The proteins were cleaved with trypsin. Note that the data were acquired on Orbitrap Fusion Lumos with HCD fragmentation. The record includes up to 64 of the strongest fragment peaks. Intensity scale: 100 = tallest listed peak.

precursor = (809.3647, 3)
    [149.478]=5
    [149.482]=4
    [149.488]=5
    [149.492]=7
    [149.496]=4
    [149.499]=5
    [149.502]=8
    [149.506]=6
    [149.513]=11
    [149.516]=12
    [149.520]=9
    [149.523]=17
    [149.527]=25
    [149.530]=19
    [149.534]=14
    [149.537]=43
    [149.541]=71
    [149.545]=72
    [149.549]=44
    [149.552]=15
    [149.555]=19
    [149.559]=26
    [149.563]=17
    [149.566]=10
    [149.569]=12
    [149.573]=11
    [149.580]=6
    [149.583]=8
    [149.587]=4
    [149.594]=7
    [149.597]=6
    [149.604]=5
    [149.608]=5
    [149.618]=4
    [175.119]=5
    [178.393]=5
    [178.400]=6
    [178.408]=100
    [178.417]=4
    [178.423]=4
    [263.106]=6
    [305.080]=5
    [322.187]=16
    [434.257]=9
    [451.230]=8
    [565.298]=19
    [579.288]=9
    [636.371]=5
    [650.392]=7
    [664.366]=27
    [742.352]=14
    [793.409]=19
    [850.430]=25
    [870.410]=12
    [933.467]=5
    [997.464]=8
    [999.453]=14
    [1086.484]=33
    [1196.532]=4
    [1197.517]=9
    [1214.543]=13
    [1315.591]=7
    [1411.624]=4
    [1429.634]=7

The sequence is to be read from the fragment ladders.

Neutral mass 2425.072 Da (precursor m/z 809.3647, 3+).

The y series is read from the C-terminus and starts from water plus a proton (19.018):
y1 175.119: +156.101 = R
y2 322.187: +147.068 = F
y3 451.230: +129.043 = E
y4 579.288: +128.058 = Q
y5 742.352: +163.064 = Y
y6 870.410: +128.058 = Q
y7 999.453: +129.043 = E
y8 1086.484: +87.031 = S
y9 1214.543: +128.059 = Q
y10 1315.591: +101.048 = T
y(n) 1429.634: +114.043 = possibly N, or G + G
The gap from the last y ion to the whole peptide (MH+) is 996.45, which corresponds to an unassigned stretch

b ladder, read from the N-terminal end, beginning with a proton (1.007):
b1 434.257: +433.250 = E with the terminal +304.21
b2 565.298: +131.041 = M
b3 664.366: +99.068 = V
b4 793.409: +129.043 = E
b5 850.430: +57.021 = G
b6 997.464: +147.034 = M(+15.99)

These steps get as far as (tmtpro)-EMVEGM(ox)[114.043 Da]TQSEQYQEFR, leaving the gaps open.

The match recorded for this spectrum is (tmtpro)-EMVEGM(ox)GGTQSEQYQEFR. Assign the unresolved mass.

Gap 114.043 -> GG (114.043)
Peptide mass: 2425.085 Da (calculated).

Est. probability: 90%
Fragment matches:
mz,ion
1086.484,y8
664.366,b3
850.430,b5
565.298,b2
793.409,b4
322.187,y2
999.453,y7
742.352,y5
1214.543,y9
870.410,y6
579.288,y4
434.257,b1
1197.517,y9-NH3
451.230,y3
997.464,b6
1315.591,y10
1429.634,y12
175.119,y1
933.467,b6-CH4SO
636.371,a3
1411.624,y12-H2O
1196.532,y9-H2O